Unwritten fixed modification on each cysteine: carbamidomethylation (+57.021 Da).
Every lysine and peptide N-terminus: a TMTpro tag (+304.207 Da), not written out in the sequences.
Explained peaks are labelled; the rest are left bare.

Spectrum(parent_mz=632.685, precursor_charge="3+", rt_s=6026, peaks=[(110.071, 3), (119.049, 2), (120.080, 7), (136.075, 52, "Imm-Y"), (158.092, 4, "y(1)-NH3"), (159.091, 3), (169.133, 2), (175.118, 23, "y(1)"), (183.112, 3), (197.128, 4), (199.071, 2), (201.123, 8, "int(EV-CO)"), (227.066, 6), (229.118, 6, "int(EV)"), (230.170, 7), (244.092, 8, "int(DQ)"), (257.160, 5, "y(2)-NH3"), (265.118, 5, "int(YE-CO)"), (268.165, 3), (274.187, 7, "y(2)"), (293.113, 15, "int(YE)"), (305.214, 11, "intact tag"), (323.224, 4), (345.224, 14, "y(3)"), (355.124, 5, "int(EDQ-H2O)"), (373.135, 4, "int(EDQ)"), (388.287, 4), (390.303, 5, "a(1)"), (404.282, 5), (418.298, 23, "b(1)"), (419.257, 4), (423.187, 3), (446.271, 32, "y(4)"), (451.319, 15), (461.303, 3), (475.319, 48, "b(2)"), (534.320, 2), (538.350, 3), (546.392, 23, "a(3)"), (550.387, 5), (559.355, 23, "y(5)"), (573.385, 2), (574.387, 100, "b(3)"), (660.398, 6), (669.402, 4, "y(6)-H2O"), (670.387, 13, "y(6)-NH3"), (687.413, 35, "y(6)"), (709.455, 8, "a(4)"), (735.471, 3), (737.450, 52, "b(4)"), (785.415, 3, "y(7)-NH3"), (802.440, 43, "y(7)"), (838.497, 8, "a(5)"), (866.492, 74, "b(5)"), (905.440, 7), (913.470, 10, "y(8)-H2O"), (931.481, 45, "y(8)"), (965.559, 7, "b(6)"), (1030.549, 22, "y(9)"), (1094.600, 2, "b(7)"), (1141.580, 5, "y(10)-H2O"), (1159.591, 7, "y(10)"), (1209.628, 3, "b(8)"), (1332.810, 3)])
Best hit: LGVYEVEDQLTAVR, 99%
Modified residues: only the fixed ones
Explained intensity: 87%

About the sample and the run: Sample from Mus musculus. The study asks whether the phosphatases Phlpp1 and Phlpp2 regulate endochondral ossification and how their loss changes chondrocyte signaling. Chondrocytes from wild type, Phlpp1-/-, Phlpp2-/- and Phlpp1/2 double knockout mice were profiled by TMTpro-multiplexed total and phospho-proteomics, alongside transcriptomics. The proteins had been digested by trypsin. Source instrument: Orbitrap Fusion Lumos.